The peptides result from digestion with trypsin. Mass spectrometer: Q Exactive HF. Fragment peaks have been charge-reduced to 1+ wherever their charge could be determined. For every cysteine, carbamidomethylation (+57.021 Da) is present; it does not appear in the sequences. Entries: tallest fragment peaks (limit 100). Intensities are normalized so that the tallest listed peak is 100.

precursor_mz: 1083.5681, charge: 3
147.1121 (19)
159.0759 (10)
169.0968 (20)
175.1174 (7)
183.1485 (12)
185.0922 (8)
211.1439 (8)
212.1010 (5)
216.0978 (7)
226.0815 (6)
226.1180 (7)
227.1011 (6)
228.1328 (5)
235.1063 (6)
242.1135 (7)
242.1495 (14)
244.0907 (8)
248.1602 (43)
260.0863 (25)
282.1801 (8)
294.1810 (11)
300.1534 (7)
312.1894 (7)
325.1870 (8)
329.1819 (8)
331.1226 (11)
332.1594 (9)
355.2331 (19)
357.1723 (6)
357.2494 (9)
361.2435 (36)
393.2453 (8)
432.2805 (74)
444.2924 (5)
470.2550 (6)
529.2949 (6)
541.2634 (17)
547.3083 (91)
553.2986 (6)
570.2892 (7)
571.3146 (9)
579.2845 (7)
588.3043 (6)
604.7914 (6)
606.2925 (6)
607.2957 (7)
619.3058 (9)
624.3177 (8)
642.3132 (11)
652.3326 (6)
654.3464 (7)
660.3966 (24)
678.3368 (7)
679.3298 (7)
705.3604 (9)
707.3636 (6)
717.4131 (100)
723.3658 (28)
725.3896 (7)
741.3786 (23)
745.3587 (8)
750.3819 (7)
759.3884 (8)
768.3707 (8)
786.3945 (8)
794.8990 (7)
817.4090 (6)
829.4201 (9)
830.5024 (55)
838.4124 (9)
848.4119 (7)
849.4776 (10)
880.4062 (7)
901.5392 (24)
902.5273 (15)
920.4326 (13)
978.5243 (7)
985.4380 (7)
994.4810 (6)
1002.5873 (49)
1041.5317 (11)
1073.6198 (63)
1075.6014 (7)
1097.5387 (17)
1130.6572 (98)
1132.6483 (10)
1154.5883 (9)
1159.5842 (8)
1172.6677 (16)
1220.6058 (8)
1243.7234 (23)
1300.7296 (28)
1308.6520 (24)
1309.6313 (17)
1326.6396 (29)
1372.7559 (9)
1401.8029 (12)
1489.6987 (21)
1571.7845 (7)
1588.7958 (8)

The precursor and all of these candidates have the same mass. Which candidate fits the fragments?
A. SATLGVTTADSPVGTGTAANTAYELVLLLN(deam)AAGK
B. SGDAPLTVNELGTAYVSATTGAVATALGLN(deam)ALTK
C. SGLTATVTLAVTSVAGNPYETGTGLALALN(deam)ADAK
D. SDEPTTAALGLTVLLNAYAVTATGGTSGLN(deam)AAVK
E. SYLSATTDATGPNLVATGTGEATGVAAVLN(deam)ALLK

SGDAPLTVNELGTAYVSATTGAVATALGLN(deam)ALTK, choice B.

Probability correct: 0.99
Peak assignments:
y1+: 147.1121
y2+: 248.1602
y3+: 361.2435
y4+: 432.2805
y5+: 547.3083
y6+: 660.3966
y7+: 717.4131
y8+: 830.5024
y9+: 901.5392
y10+: 1002.5873
y11+: 1073.6198
y12+: 1172.6677
y13+: 1243.7234
y14+: 1300.7296
y15+: 1401.8029
b3+: 260.0863
b4+: 331.1226
b6+: 541.2634
b7+: 642.3132
b8+: 741.3786
b11+: 1097.5387
b12+: 1154.5883
b14+: 1326.6396
b15+: 1489.6987
b16+: 1588.7958
y5-H2O+: 529.2949
b8-H2O+: 723.3658
b14-H2O+: 1308.6520
b14-NH3+: 1309.6313
b16-NH3+: 1571.7845
internal GT: 159.0759
internal AP: 169.0968
internal PL-CO: 183.1485
internal PL: 211.1439
internal NE-CO: 216.0978
internal NE-H2O: 226.0815
internal GAV: 228.1328
internal AY: 235.1063
internal AVA: 242.1495
internal NE: 244.0907
internal APL: 282.1801
internal PLT-H2O: 294.1810
internal ELG: 300.1534
internal PLT: 312.1894
internal TGAV: 329.1819
internal ALGL: 355.2331
internal PLTVNE: 654.3464